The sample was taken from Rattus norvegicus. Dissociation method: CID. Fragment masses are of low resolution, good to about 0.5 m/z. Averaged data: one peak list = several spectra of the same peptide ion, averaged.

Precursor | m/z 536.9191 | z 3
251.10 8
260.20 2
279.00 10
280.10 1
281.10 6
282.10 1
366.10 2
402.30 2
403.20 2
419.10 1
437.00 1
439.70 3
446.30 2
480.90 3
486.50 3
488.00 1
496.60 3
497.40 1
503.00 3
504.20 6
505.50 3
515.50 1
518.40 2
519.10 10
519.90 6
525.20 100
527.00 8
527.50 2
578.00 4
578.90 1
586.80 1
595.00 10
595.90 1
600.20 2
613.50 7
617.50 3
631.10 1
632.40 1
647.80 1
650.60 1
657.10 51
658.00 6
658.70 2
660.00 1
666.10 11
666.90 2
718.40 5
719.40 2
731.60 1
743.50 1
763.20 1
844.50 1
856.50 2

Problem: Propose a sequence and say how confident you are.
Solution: DYSAYYQTIEDLK
Match probability: 99%

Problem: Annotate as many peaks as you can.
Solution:
666.10  y11^2+
279.00  b2
251.10  a2
504.20  y4
718.40  y6
505.50  y8^2+
600.20  b5
719.40  y6 M+1